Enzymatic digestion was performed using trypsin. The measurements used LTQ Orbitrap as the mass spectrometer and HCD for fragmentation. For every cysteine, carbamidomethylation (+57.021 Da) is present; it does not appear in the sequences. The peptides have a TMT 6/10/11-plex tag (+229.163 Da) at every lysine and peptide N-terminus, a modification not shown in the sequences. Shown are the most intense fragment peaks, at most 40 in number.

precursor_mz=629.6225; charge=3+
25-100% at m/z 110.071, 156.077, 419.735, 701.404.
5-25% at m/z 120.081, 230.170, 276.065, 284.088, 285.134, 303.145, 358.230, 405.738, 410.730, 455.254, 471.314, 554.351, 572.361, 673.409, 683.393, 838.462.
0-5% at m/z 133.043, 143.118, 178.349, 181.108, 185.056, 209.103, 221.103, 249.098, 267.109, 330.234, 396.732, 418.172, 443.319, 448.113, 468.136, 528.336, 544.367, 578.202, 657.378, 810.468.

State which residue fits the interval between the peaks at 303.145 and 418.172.
Here the gap is 115.027, a match for aspartate (D) with its residue mass of 115.027.

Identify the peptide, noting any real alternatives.
QLTEHAVEGDCDFH (prob. 0.99)

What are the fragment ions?
immonium H	110.071
immonium F	120.081
immonium C(cam)	133.043
y1+	156.077
int HA-CO	181.108
int HA	209.103
cleaved tag	230.170
int EH-H2O	249.098
int EH	267.109
int DC	276.065
y2-H2O+	285.134
y2+	303.145
a1+	330.234
b1+	358.230
b5-H2O++	410.730
y3+	418.172
b5++	419.735
a2+	443.319
int GDCD	448.113
b6++	455.254
b2+	471.314
a3+	544.367
b3-H2O+	554.351
b3+	572.361
y4+	578.202
a4+	673.409
b4-H2O+	683.393
b4+	701.404
a5+	810.468
b5+	838.462

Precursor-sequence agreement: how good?
Calculated m/z 629.6229 implies an error of -0.6 ppm.

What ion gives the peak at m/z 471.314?
mz=471.314; ion=b2+; description=the first 2 residues (QL), charge 1+

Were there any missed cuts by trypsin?
There are none.